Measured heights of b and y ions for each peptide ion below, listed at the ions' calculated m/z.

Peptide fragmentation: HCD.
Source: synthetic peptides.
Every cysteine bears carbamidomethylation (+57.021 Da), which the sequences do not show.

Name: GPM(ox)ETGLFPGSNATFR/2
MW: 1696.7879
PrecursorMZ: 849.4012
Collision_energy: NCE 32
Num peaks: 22
155.081 3 b2
175.119 3 y1
302.117 7 b3
322.187 2 y2
423.235 1 y3
431.159 9 b4
494.272 2 y4
498.749 1 y9 2+
532.207 5 b5
589.229 2 b6
608.315 1 y5
695.347 2 y6
702.313 4 b7
752.369 4 y7
820.891 1 y15 2+
849.421 100 y8
996.490 41 y9
1109.574 10 y10
1166.595 37 y11
1267.643 24 y12
1396.686 11 y13
1543.721 2 y14

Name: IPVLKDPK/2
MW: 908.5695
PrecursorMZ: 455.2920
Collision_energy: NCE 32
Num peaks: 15
147.113 9 y1
211.144 7 b2
244.166 100 y2
310.213 13 b3
350.224 1 y6 2+
359.193 2 y3
398.750 5 y7 2+
423.297 4 b4
487.287 2 y4
551.392 3 b5
600.372 6 y5
666.419 20 b6
699.440 7 y6
763.471 1 b7
796.493 7 y7

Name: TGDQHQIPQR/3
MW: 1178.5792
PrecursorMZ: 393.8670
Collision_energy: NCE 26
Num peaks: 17
159.076 11 b2
175.119 11 y1
200.619 7 y3 2+
274.103 5 b3
303.178 4 y2
334.143 13 b6 2+
389.720 18 y6 2+
390.685 3 b7 2+
400.230 93 y3
453.749 9 y7 2+
511.262 27 y8 2+
513.314 16 y4
539.221 5 b5
539.773 100 y9 2+
641.373 18 y5
667.279 14 b6
778.432 4 y6

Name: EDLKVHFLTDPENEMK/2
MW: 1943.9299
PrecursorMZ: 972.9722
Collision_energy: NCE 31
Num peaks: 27
147.113 8 y1
245.077 16 b2
278.153 17 y2
358.161 9 b3
407.196 5 y3
486.256 8 b4
521.239 14 y4
585.324 27 b5
650.281 3 y5
680.814 3 y11 2+
712.856 2 b12 2+
722.383 14 b6
747.334 100 y6
769.878 3 b13 2+
794.395 5 y13 2+
834.399 6 b14 2+
850.937 14 y14 2+
862.361 8 y7
869.452 10 b7
963.409 13 y8
982.536 9 b8
1076.493 15 y9
1198.610 27 b10
1223.561 21 y10
1360.620 26 y11
1424.706 4 b12
1459.689 7 y12

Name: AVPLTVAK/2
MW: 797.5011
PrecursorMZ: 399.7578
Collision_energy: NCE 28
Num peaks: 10
147.113 4 y1
171.113 15 b2
218.150 4 y2
268.166 1 b3
314.705 100 y6 2+
317.218 3 y3
418.266 19 y4
482.297 5 b5
531.350 13 y5
628.403 58 y6

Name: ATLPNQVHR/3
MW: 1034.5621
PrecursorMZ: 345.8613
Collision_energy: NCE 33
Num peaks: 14
156.593 1 y2 2+
173.092 22 b2
175.119 52 y1
206.127 1 y3 2+
270.156 1 y4 2+
312.178 44 y2
327.178 12 y5 2+
375.704 81 y6 2+
383.229 1 b4
411.246 38 y3
432.246 2 y7 2+
539.305 49 y4
653.348 100 y5
750.401 46 y6

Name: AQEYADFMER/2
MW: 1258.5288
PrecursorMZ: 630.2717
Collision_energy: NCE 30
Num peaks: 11
175.119 12 y1
200.103 63 b2
304.162 4 y2
329.146 22 b3
435.202 8 y3
492.209 1 b4
582.270 31 y4
697.297 28 y5
768.334 46 y6
931.398 60 y7
1060.440 100 y8

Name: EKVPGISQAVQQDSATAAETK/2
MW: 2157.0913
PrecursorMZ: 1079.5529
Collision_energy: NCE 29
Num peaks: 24
248.160 8 y2
258.145 5 b2
357.213 14 b3
448.240 5 y4
519.277 5 y5
620.325 4 y6
624.372 6 b6
711.404 3 b7
778.394 8 y8
893.421 5 y9
901.450 100 y18 2+
910.499 3 b9
950.984 12 y19 2+
955.976 3 b19 2+
1015.032 4 y20 2+
1021.480 5 y10
1137.626 3 b11
1149.538 11 y11
1248.607 7 y12
1319.644 7 y13
1380.712 3 b13
1447.702 3 y14
1534.734 12 y15
1801.893 16 y18